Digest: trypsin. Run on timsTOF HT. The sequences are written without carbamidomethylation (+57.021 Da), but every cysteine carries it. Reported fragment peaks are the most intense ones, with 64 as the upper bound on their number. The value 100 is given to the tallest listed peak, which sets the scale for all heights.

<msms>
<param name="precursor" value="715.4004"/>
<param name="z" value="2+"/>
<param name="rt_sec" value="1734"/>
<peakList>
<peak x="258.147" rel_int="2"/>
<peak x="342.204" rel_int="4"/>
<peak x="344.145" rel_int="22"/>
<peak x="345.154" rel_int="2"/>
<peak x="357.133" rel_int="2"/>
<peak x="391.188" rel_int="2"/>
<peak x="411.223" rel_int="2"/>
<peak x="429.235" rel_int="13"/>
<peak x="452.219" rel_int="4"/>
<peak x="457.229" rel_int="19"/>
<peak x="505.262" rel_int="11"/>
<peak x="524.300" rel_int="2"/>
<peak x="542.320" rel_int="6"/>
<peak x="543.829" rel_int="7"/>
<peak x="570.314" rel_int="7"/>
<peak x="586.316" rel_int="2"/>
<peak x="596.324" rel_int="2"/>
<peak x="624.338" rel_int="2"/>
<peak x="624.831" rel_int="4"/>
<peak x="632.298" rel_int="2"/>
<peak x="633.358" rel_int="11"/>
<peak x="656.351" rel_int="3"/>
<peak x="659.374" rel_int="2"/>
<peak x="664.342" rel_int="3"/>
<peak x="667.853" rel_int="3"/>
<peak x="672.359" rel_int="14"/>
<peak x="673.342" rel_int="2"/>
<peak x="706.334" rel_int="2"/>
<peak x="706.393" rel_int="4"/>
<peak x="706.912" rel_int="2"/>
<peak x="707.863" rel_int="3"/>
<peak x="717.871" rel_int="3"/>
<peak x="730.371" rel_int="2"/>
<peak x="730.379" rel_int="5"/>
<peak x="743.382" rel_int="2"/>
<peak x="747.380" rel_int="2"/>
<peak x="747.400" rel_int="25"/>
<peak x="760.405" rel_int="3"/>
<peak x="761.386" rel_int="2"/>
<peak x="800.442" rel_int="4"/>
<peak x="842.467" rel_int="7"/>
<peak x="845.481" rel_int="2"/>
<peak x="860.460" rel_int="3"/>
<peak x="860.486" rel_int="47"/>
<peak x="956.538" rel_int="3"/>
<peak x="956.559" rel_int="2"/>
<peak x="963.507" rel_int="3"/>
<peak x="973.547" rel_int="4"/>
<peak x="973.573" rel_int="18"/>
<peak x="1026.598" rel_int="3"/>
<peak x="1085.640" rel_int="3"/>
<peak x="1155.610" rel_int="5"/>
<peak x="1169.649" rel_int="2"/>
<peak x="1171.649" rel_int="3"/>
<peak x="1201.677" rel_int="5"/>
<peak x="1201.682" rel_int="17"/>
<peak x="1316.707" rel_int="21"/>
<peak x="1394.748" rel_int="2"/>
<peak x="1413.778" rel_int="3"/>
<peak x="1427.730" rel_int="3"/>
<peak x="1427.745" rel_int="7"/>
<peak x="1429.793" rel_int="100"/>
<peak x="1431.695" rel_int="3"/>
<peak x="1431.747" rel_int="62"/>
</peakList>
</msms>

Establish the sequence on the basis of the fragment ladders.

From precursor m/z 715.4004 and charge 2+, the neutral mass comes to 1428.786 Da.

From the C-terminus, the y series, with water plus one proton (19.018) as its origin:
y? 505.262: +486.244 = a gap, left open
y? 633.358: +128.096 = K
y? 747.400: +114.042 = N
y? 860.486: +113.086 = L/I
y? 973.573: +113.087 = L/I
y? 1201.677: +228.104 = a gap that fits D + L/I, or E + V, or M + P, or N + N (order open)
y? 1316.707: +115.030 = D
Going from the last y ion to the whole peptide (MH+): 113.09 = L/I

Take a proton (1.007) as the start and read the b series from the N-terminus:
b? 344.145: +343.138 = a gap, left open
b? 457.229: +113.084 = L/I
b? 570.314: +113.085 = L/I

Joining the ladders at b 344.145 and y 1201.677: 115.02 = D

Result: LDDLLLNK[486.244 Da], incomplete where a mass is shown. L is written for L/I.

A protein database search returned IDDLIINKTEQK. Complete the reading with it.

- TEQK: calculated 486.244, observed 486.244
The peptide's calculated mass is 1428.782 Da.

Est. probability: 0.99
Marked peaks:
mz,ion
258.147,y2-NH3
342.204,internal DLI
344.145,b3
429.235,a4
457.229,b4
505.262,y4
542.320,a5
543.829,y9(2+)
570.314,b5
633.358,y5
706.393,p-H2O(2+)
730.371,y6-NH3
747.400,y6
842.467,y7-H2O
860.486,y7
956.538,y8-NH3
973.573,y8
1201.677,y10
1316.707,y11
1429.793,p